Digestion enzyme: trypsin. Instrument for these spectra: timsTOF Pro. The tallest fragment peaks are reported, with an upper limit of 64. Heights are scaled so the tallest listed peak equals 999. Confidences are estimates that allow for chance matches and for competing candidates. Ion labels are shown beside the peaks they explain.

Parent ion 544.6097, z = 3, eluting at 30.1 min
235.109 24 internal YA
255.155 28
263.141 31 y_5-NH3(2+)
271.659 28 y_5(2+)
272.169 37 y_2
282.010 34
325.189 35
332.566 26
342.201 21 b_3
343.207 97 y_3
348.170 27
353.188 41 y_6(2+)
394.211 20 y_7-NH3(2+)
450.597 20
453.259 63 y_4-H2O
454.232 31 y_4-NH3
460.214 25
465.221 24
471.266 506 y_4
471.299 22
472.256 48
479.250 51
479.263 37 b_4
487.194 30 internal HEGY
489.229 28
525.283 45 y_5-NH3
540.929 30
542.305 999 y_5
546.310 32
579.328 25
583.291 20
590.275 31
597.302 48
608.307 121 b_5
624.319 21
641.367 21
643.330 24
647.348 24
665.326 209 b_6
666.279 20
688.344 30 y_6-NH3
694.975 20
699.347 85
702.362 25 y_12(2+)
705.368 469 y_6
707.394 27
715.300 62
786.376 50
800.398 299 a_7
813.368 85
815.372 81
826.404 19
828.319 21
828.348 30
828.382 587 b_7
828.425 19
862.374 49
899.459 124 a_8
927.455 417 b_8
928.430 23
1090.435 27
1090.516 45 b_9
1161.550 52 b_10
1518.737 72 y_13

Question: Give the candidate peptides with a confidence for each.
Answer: IDLHEGYVYAQAPR
Chance of being right: 99%